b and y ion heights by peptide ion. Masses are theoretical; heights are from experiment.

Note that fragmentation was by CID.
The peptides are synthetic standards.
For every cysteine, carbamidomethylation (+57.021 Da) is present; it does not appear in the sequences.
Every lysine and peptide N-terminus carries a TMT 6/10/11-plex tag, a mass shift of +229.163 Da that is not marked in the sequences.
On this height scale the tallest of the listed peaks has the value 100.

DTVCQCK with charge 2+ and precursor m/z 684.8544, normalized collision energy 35
[
345.197 , 54 = b1
376.276 , 40 = y1
412.701 , 8 = y4 2+
446.245 , 50 = b2
512.759 , 7 = y6 2+
536.306 , 47 = y2
545.313 , 61 = b3
664.365 , 84 = y3
705.344 , 34 = b4
824.396 , 100 = y4
833.402 , 23 = b5
923.464 , 32 = y5
993.433 , 20 = b6
1024.512 , 92 = y6
]

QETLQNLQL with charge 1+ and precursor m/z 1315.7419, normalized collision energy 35
[
487.271 , 11 = b2
588.319 , 14 = b3
701.403 , 22 = b4
829.462 , 41 = b5
943.505 , 60 = b6
1056.589 , 89 = b7
1184.647 , 100 = b8
]

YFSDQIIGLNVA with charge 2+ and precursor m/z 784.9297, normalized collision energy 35
[
473.272 , 29 = y5
586.356 , 29 = y6
627.334 , 14 = b3
699.440 , 29 = y7
742.361 , 57 = b4
870.419 , 14 = b5
983.504 , 71 = b6
1096.588 , 100 = b7
1153.609 , 14 = b8
1266.693 , 57 = b9
]

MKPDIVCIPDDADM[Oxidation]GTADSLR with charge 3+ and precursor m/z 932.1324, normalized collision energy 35
[
361.211 , 2 = b1
375.235 , 8 = y3
465.778 , 58 = b4 2+
490.262 , 2 = y4
522.320 , 11 = b5 2+
561.299 , 3 = y5
571.854 , 32 = b6 2+
651.869 , 100 = b7 2+
690.291 , 27 = y13 2+
708.411 , 92 = b8 2+
718.469 , 5 = b2
719.368 , 6 = y7
746.833 , 6 = y14 2+
756.938 , 2 = b9 2+
814.451 , 19 = b10 2+
815.521 , 3 = b3
866.404 , 19 = y8
871.965 , 21 = b11 2+
907.483 , 8 = b12 2+
964.997 , 26 = b13 2+
981.431 , 6 = y9
1038.514 , 3 = b14 2+
1043.632 , 3 = b5
1052.468 , 15 = y10
1067.025 , 2 = b15 2+
1117.549 , 3 = b16 2+
1142.701 , 10 = b6
1167.495 , 13 = y11
1210.581 , 16 = b18 2+
1217.593 , 2 = y20 2+
1282.522 , 3 = y12
1302.731 , 5 = b7
1310.639 , 5 = b20 2+
1379.574 , 65 = y13
1415.815 , 21 = b8
1492.658 , 5 = y14
1652.689 , 3 = y15
1864.842 , 6 = y17
]

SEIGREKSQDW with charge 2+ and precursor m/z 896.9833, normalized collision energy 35
[
446.245 , 2 = b2
629.880 , 1 = b7 2+
674.365 , 3 = y9 2+
737.425 , 5 = b9 2+
772.451 , 1 = b5
794.938 , 100 = b10 2+
1347.722 , 1 = y9
]